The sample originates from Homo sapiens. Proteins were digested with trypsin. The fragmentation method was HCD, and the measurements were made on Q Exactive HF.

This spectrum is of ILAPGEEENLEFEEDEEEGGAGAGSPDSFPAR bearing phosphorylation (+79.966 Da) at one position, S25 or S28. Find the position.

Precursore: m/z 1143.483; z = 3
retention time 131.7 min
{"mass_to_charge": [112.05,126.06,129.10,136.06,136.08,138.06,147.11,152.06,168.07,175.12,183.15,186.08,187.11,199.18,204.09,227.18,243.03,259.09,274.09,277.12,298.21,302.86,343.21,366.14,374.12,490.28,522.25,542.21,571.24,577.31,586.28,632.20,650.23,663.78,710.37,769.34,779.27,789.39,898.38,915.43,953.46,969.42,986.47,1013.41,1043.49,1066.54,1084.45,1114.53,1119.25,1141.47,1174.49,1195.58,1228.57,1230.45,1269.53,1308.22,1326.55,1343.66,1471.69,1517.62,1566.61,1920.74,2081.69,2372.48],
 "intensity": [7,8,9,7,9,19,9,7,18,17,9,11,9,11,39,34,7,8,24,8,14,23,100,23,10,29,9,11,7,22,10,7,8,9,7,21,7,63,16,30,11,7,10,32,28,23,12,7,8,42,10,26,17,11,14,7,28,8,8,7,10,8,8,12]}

The site is S25, and the peptide is written ILAPGEEENLEFEEDEEEGGAGAGS[+79.9663]PDSFPAR. Looking at y5 at 577.31 and y7 at 789.39, the match is with S25, not with S28.

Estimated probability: 99%
Ions assigned:
mz,ion
175.12,y1
199.18,a2
227.18,b2
259.09,EE internal
277.12,EF internal
298.21,b3
343.21,y3
374.12,EED internal
490.28,y4
522.25,y11-H3PO4²⁺
542.21,PGEEE internal
571.24,y11²⁺
577.31,y5
586.28,y13-H3PO4²⁺
663.78,y14²⁺
710.37,b7
789.39,y7
915.43,y9-H3PO4
953.46,b9
986.47,y10-H3PO4
1013.41,y9
1043.49,y11-H3PO4
1066.54,b10
1084.45,y10
1114.53,y12-H3PO4
1141.47,y11
1195.58,b11
1228.57,y14-H3PO4
1269.53,y13
1326.55,y14
1471.69,b13
1566.61,y16-H2O